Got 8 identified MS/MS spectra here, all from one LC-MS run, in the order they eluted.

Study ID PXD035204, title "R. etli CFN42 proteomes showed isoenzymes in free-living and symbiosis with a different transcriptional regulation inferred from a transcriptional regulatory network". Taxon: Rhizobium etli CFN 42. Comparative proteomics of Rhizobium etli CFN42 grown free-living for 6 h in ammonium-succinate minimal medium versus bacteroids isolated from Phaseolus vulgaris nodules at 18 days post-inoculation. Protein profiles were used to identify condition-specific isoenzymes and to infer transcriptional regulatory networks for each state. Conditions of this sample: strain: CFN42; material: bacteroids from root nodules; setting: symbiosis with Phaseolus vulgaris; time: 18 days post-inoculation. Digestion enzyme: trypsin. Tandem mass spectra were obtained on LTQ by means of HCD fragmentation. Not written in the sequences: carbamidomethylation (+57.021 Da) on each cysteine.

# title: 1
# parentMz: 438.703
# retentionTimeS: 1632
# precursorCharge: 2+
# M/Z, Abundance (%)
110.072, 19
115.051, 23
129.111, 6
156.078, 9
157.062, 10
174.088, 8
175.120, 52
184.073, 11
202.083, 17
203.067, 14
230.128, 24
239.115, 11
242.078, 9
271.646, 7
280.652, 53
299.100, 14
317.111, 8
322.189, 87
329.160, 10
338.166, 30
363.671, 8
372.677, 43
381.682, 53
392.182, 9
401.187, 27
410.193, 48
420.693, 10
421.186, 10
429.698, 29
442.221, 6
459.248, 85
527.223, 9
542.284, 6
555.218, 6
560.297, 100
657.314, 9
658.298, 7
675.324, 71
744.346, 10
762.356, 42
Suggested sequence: GGSDTHFR [99%]
Explained intensity: 91%; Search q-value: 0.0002; From protein: Hypothetical conserved protein (RHE_CH01309, Q2KAM2)
Annotated peaks:
mz,ion
110.072,imm(H)
115.051,b(2)+
174.088,a(3)+
175.120,y(1)+
184.073,b(3)-H2O+
202.083,b(3)+
203.067,SD internal
239.115,TH internal
271.646,y(4)-H2O++
280.652,y(4)++
299.100,b(4)-H2O+
317.111,b(4)+
322.189,y(2)+
329.160,y(5)-H2O++
338.166,y(5)++
372.677,y(6)-H2O++
381.682,y(6)++
401.187,y(7)-H2O++
410.193,y(7)++
429.698,precursor-H2O++
442.221,y(3)-NH3+
459.248,y(3)+
527.223,a(6)+
542.284,y(4)-H2O+
555.218,b(6)+
560.297,y(4)+
657.314,y(5)-H2O+
658.298,y(5)-NH3+
675.324,y(5)+
744.346,y(6)-H2O+
762.356,y(6)+

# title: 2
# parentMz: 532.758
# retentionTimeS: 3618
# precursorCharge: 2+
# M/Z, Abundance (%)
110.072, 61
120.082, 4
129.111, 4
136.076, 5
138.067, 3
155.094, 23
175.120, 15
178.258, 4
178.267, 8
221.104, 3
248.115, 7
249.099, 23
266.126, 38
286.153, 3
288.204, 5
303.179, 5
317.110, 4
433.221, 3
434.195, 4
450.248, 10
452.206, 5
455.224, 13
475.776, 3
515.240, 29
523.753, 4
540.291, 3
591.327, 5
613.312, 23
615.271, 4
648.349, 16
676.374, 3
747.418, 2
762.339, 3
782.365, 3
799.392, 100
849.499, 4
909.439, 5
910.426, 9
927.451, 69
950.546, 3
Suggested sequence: HQWYFQR [99%]
Explained intensity: 74%; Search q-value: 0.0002; From protein: ADP/GDP-polyphosphate phosphotransferase (RHE_PC00203, Q2K1P7)
Annotated peaks:
mz,ion
110.072,imm(H)
120.082,imm(F)
136.076,imm(Y)
175.120,y(1)+
248.115,b(2)-H2O+
249.099,b(2)-NH3+
266.126,b(2)+
286.153,y(2)-NH3+
303.179,y(2)+
433.221,y(3)-NH3+
434.195,b(3)-H2O+
450.248,y(3)+
452.206,b(3)+
523.753,precursor-H2O++
613.312,y(4)+
615.271,b(4)+
762.339,b(5)+
782.365,y(5)-NH3+
799.392,y(5)+
910.426,y(6)-NH3+
927.451,y(6)+

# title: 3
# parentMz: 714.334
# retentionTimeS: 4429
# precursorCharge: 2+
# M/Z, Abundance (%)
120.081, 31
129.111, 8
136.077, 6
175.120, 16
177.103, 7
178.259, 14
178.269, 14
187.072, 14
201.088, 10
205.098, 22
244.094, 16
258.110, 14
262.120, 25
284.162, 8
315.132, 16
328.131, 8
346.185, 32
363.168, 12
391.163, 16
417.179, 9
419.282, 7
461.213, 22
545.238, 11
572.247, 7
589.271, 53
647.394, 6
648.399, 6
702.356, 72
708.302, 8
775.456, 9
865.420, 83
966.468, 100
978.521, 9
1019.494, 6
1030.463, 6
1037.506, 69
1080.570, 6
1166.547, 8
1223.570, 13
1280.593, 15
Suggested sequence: FGGEATYIQDNGR [99%]
Explained intensity: 87%; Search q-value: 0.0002; From protein: Hypothetical conserved protein (RHE_CH02337, Q2K7R9)
Annotated peaks:
mz,ion
120.081,imm(F)
136.077,imm(Y)
175.120,y(1)+
177.103,a(2)+
187.072,GE internal
201.088,EA internal
205.098,b(2)+
244.094,QD internal
258.110,GEA internal
262.120,b(3)+
315.132,GGEA internal
346.185,y(3)+
363.168,a(4)+
391.163,b(4)+
461.213,y(4)+
545.238,b(6)-H2O+
572.247,y(5)-NH3+
589.271,y(5)+
702.356,y(6)+
708.302,b(7)-H2O+
865.420,y(7)+
966.468,y(8)+
1019.494,y(9)-H2O+
1037.506,y(9)+
1166.547,y(10)+
1223.570,y(11)+
1280.593,y(12)+

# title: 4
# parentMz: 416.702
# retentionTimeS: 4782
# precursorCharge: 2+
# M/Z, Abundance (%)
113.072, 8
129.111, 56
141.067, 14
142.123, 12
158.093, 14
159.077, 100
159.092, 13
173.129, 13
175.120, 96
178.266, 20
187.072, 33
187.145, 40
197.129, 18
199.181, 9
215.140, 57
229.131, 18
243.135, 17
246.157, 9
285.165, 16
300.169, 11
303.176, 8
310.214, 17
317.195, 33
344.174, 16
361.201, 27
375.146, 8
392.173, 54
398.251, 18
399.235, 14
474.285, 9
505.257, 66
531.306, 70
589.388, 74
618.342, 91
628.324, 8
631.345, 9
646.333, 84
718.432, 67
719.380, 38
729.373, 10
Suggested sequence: DADGLWR [99%]
Explained intensity: 36%; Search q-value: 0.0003; From protein: Hypothetical conserved protein (RHE_CH00285, Q2KDH8)
Annotated peaks:
mz,ion
158.093,y(1)-NH3+
159.077,a(2)+
159.092,imm(W)
175.120,y(1)+
187.072,b(2)+
344.174,y(2)-NH3+
361.201,y(2)+
474.285,y(3)+
531.306,y(4)+
628.324,y(5)-H2O+
646.333,y(5)+

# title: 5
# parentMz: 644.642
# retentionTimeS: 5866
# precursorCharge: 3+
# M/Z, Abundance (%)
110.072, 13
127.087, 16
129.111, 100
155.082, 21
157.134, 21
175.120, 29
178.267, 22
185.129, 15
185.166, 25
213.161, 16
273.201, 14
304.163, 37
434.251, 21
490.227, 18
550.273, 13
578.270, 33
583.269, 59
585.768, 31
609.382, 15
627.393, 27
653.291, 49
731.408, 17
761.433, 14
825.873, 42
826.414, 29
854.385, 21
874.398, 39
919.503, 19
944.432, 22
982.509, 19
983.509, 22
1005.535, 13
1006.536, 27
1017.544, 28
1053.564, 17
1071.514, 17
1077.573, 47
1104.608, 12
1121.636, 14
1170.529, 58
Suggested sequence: LAPGQTGHPEAYDCFLR [90%]
Explained intensity: 34%; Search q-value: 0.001; From protein: Probable adenylate cyclase protein (RHE_PE00177, Q2K0G8)
Annotated peaks:
mz,ion
110.072,imm(H)
157.134,a(2)+
175.120,y(1)+
185.129,b(2)+
578.270,PGQTGH internal
583.269,y(15)+++
585.768,y(9)++
825.873,y(14)++
874.398,y(15)++
944.432,y(7)+
1170.529,y(9)+
Probable second peptide in the scan: LVASGTGYGLVPR, charge 2, m/z 645.37; its peaks: b(2)+ 213.161, y(7)+ 761.433, y(9)+ 919.503, y(10)+ 1006.536, y(11)+ 1077.573

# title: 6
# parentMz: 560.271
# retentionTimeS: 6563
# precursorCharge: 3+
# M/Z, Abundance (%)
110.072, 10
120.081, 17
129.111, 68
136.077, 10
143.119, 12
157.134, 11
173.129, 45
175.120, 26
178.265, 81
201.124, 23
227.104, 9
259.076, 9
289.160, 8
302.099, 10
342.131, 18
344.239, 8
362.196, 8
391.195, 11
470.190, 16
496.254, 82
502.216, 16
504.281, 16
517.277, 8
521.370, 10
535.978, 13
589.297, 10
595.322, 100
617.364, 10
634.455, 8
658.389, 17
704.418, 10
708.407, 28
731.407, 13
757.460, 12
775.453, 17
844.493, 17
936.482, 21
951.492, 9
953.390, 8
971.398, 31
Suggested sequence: SLEGDPEDQIVGTYR [99%]
Explained intensity: 52%; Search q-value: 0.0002; From protein: L-ornithine N(alpha)-acyltransferase (RHE_CH00390, Q2KD74)
Annotated peaks:
mz,ion
136.077,imm(Y)
173.129,a(2)+
175.120,y(1)+
201.124,b(2)+
227.104,PE internal
289.160,y(5)-H2O++
302.099,EGD internal
342.131,DPE internal
470.190,PEDQ internal
496.254,y(4)+
502.216,b(5)+
589.297,y(10)++
595.322,y(5)+
708.407,y(6)+
951.492,y(8)+
953.390,b(9)-H2O+
971.398,b(9)+

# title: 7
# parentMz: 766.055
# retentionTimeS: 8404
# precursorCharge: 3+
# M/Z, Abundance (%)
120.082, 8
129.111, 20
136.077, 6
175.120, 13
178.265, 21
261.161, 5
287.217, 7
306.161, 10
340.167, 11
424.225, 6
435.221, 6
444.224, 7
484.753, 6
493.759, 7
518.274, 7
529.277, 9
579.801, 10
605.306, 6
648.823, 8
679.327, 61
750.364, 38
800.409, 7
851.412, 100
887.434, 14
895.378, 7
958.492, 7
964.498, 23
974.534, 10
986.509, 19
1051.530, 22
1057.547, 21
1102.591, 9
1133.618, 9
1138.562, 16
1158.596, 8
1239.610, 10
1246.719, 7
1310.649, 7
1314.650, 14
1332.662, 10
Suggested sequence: VDFRPGQSVATSSITAPFEMR [99%]
Explained intensity: 78%; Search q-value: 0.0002; From protein: Hypothetical conserved protein (RHE_CH03054, Q2K5R5)
Annotated peaks:
mz,ion
120.082,imm(F)
175.120,y(1)+
306.161,y(2)+
340.167,y(5)++
435.221,b(8)-H2O++
444.224,b(8)++
484.753,b(9)-H2O++
493.759,b(9)++
518.274,b(4)+
529.277,b(10)++
579.801,b(11)++
679.327,y(5)+
750.364,y(6)+
800.409,b(7)+
851.412,y(7)+
887.434,b(8)+
964.498,y(8)+
986.509,b(9)+
1051.530,y(9)+
1057.547,b(10)+
1138.562,y(10)+
1158.596,b(11)+
1239.610,y(11)+
1310.649,y(12)+
1314.650,b(13)-H2O+
1332.662,b(13)+

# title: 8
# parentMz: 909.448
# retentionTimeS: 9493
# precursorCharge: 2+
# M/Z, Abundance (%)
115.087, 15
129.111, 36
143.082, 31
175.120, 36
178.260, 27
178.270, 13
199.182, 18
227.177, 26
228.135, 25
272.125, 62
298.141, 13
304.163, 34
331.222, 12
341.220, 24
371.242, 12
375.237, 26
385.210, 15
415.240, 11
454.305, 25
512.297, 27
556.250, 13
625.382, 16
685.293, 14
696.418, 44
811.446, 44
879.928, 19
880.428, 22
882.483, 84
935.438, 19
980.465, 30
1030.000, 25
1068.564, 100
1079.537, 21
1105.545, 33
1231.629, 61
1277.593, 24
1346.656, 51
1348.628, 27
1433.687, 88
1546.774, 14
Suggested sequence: AAELSDYWADALHSLR [99%]
Explained intensity: 58%; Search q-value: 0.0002; From protein: Probable adenosylmethionine--8-amino-7-oxononanoate aminotransferaseprotein (RHE_CH03090, Q2K5N0)
Annotated peaks:
mz,ion
115.087,a(2)+
143.082,b(2)+
175.120,y(1)+
272.125,b(3)+
375.237,y(3)+
385.210,b(4)+
512.297,y(4)+
625.382,y(5)+
696.418,y(6)+
811.446,y(7)+
882.483,y(8)+
1068.564,y(9)+
1231.629,y(10)+
1346.656,y(11)+
1433.687,y(12)+
1546.774,y(13)+
Probable second peptide in the scan: LLLNIVVGGSPAELAGDGIHLEHDER, charge 3, m/z 908.82; its peaks: b(2)+ 227.177, y(2)+ 304.163, b(4)+ 454.305, y(4)+ 556.250, y(5)+ 685.293, y(7)+ 935.438, y(9)+ 1105.545, y(11)+ 1277.593, y(12)+ 1348.628